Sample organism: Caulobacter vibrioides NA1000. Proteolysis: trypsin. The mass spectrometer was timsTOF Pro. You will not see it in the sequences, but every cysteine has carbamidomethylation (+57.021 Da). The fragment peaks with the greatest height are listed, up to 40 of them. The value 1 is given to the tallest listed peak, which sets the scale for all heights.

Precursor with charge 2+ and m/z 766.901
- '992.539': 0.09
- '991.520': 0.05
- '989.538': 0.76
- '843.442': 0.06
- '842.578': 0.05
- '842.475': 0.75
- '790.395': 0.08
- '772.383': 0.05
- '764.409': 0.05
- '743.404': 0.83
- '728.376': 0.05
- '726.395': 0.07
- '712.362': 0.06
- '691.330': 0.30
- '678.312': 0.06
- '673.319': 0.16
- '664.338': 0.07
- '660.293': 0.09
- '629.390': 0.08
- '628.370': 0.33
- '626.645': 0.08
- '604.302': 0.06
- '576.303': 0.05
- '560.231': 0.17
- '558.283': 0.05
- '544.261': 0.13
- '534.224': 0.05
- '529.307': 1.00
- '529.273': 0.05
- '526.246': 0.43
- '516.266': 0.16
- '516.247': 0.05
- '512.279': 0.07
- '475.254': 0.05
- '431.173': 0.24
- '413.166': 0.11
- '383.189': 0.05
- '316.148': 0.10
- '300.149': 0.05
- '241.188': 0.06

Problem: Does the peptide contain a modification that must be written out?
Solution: Negative.

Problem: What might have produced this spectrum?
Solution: {"SIDDLFVDVPVSAR": 0.99}

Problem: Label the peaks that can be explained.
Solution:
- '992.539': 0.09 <unassigned>
- '991.520': 0.05 <unassigned>
- '989.538': 0.76 <y9+>
- '843.442': 0.06 <unassigned>
- '842.578': 0.05 <unassigned>
- '842.475': 0.75 <y8+>
- '790.395': 0.08 <b7+>
- '772.383': 0.05 <b7-H2O+>
- '764.409': 0.05 <unassigned>
- '743.404': 0.83 <y7+>
- '728.376': 0.05 <unassigned>
- '726.395': 0.07 <unassigned>
- '712.362': 0.06 <unassigned>
- '691.330': 0.30 <b6+>
- '678.312': 0.06 <unassigned>
- '673.319': 0.16 <b6-H2O+>
- '664.338': 0.07 <unassigned>
- '660.293': 0.09 <unassigned>
- '629.390': 0.08 <unassigned>
- '628.370': 0.33 <y6+>
- '626.645': 0.08 <unassigned>
- '604.302': 0.06 <unassigned>
- '576.303': 0.05 <unassigned>
- '560.231': 0.17 <unassigned>
- '558.283': 0.05 <unassigned>
- '544.261': 0.13 <b5+>
- '534.224': 0.05 <unassigned>
- '529.307': 1.00 <y5+>
- '529.273': 0.05 <unassigned>
- '526.246': 0.43 <b5-H2O+>
- '516.266': 0.16 <a5+>
- '516.247': 0.05 <unassigned>
- '512.279': 0.07 <y5-NH3+>
- '475.254': 0.05 <internal-DLFV>
- '431.173': 0.24 <b4+>
- '413.166': 0.11 <b4-H2O+>
- '383.189': 0.05 <unassigned>
- '316.148': 0.10 <b3+>
- '300.149': 0.05 <unassigned>
- '241.188': 0.06 <unassigned>

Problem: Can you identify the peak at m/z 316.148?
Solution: The identity of the m/z 316.148 peak is b3+: the first 3 residues (SID), charge 1+.